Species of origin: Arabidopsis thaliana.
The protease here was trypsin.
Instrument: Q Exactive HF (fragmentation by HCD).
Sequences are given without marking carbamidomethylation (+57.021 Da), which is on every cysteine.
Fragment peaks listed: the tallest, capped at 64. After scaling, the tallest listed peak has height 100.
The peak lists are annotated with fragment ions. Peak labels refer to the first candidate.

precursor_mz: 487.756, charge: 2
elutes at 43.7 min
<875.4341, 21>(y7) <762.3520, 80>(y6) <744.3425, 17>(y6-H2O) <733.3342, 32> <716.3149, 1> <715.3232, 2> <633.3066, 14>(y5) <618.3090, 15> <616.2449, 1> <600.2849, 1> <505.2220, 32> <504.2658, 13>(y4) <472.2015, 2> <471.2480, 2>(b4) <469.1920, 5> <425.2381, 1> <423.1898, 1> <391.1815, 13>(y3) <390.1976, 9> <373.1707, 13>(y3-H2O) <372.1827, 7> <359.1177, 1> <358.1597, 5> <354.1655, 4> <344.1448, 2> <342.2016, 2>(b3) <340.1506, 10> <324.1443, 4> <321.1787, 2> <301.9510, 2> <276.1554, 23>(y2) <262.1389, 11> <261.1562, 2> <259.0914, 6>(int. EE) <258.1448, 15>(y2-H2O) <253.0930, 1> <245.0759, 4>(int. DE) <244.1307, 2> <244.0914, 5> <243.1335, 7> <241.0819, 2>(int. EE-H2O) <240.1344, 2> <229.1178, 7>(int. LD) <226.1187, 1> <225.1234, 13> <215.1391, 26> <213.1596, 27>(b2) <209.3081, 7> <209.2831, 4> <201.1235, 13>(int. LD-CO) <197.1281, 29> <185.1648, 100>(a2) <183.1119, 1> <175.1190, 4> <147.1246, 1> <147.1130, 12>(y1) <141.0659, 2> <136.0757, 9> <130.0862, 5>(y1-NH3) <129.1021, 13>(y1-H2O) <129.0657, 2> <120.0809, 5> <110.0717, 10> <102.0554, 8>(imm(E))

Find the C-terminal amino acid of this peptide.
Lysine, written K.

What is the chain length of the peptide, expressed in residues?
Residues: 8.

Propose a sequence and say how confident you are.
VIEELDEK
Reliability: 0.99
Probable second peptide in the scan: ELDLDQDK, charge 2, m/z 488.23; its peaks: 243.1335 [b2] | 262.1389 [y2] | 358.1597 [b3] | 390.1976 [y3] | 505.2220 [y4] | 618.3090 [y5] | 733.3342 [y6]